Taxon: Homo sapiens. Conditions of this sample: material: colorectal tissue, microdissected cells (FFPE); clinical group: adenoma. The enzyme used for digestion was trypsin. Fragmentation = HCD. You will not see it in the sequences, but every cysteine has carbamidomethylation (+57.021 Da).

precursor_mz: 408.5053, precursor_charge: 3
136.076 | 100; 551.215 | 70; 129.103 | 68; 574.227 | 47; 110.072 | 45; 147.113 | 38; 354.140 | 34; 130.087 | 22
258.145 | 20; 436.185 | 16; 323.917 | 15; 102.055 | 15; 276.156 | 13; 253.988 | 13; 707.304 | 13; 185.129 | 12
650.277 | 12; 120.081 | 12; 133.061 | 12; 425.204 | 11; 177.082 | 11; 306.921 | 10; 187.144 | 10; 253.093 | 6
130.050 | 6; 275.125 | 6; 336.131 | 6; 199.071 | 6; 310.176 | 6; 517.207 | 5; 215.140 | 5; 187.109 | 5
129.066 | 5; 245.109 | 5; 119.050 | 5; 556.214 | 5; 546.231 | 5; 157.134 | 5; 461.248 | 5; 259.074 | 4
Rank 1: HN(+0.98)TYGVDCEK (prob. 0.99)
Mods: deamidation on N2
Backbone bonds with an ion: 8 of 9
Protein: Laminin subunit gamma-1 (LAMC1, P11047)
Position in protein: 309-318
Protein's organism: Homo sapiens
Observed mass: 1222.494 Da
Identified fragments:
| m/z | ion |
|---|---|
| 102.055 | imm. E |
| 110.072 | imm. H |
| 129.103 | y1-H2O |
| 130.087 | y1-NH3 |
| 136.076 | imm. Y |
| 147.113 | y1 |
| 253.093 | b2 |
| 258.145 | y2-H2O |
| 276.156 | y2 |
| 336.131 | b3-H2O |
| 354.140 | b3 |
| 436.185 | y3 |
| 517.207 | b4 |
| 546.231 | a5 |
| 551.215 | y4 |
| 556.214 | b5-H2O |
| 574.227 | b5 |
| 650.277 | y5 |
| 707.304 | y6 |